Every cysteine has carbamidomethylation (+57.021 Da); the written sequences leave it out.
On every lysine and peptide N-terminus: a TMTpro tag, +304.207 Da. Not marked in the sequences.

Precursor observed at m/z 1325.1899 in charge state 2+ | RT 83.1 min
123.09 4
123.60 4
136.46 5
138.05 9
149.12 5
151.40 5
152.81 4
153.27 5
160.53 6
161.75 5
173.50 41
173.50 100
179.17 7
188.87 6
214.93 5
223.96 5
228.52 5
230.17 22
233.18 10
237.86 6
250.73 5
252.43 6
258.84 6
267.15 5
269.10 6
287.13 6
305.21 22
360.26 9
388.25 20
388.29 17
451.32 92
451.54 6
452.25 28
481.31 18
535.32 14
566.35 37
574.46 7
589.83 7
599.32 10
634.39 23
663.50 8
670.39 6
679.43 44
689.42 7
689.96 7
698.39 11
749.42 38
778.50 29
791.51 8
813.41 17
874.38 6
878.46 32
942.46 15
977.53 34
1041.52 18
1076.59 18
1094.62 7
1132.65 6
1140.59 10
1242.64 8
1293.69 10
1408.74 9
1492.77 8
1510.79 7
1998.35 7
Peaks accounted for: 451.32 [y1] | 566.35 [y2] | 679.43 [y3] | 778.50 [y4] | 1094.62 [y7] | 1408.74 [y10] | 452.25 [b1] | 599.32 [b2] | 698.39 [b3] | 813.41 [b4] | 942.46 [b5] | 1041.52 [b6] | 1140.59 [b7] | 1492.77 [y11-NH3] | 535.32 [b2-CH4SO] | 634.39 [b3-CH4SO] | 749.42 [b4-CH4SO] | 878.46 [b5-CH4SO] | 977.53 [b6-CH4SO] | 1076.59 [b7-CH4SO] | 670.39 [a3] | 287.13 [TGQ internal] | 305.21 [cleaved tag]
Candidates, best first:
  M(ox)FVDEVVTGQECGVVLDK, probability 99%
Mods: oxidation on M1; Monoisotopic mass: 2648.3687 Da; Intensity explained: 54%; Backbone bonds with an ion: 13 of 17; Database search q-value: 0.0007; Protein: Alanine--tRNA ligase, cytoplasmic (Aars1, P50475); Location: 514-531; Taxon: Rattus norvegicus; Order not shown by the fragments: G9-E11, C12-V14

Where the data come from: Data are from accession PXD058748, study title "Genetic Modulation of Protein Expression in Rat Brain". The sample was taken from Rattus norvegicus. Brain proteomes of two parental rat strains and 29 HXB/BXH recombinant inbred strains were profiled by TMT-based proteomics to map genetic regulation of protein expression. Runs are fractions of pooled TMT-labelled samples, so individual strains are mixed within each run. Experimental condition: material: whole brain. The proteins had been digested by trypsin. For these measurements the instrument was Orbitrap Fusion and fragmentation was done by HCD.